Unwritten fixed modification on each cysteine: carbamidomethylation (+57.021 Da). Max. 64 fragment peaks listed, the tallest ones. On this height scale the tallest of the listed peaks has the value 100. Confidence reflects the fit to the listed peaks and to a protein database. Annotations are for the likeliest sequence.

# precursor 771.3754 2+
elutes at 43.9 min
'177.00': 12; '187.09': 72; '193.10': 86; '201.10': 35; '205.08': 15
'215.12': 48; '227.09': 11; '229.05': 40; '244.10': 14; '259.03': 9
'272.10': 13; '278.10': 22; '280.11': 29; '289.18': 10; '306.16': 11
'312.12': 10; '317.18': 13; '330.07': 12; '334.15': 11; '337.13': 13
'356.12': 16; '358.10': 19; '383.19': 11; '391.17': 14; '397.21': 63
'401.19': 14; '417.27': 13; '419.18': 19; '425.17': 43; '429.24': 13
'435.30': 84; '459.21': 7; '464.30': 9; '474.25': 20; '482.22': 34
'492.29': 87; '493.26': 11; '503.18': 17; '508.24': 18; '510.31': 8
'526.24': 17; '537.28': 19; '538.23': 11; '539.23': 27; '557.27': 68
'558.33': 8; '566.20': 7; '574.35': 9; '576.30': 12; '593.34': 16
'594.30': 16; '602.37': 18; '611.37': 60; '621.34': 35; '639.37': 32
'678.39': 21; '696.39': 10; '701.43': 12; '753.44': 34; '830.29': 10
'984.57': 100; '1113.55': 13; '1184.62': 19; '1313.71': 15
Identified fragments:
383.19	y3 +VEK[Label:13C(6)15N(2)]
482.22	y4 +V
984.57	y8
1113.55	y9 +E
557.27	y9(2+)
1184.62	y10 +A
1313.71	y11 +E
229.05	b2 +VE
358.10	b3 +E
429.24	b4 +A
464.30	y4-H2O
201.10	a2
330.07	a3
401.19	a4
Likeliest peptide: VEEAEPEEFVVEK[Label:13C(6)15N(2)] (0.95)
Mods: a heavy SILAC label on K13 | Chemical formula: C62[13C]6H104N12[15N]2O26 | Calculated monoisotopic mass: 1540.7388 Da | Precursor mass error: -1.7 ppm | Matched intensity: 25% | Bond coverage: 6 of 12 | Species: Homo sapiens | Observed mass: 1540.736 Da | Order taken from the database: V1-E2, P6-F9, V11-K13

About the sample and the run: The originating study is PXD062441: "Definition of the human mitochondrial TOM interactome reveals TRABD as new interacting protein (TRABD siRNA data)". Sample species: Homo sapiens. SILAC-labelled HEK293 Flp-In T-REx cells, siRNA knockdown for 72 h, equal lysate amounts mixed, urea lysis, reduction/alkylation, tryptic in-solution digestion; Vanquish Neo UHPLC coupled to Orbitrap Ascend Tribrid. Experimental condition: strain: HEK293 Flp-In T-REx; material: whole cell lysate; medium: SILAC DMEM high glucose with 10% dialyzed FBS; time: 72 h after siRNA transfection; silac mix: TRABD siRNA versus non-targeting siRNA. Peptides were produced with trypsin as the protease. Fragmentation: HCD; instrument: Orbitrap Ascend. Low-resolution MS/MS; allow 0.5 m/z on fragment masses.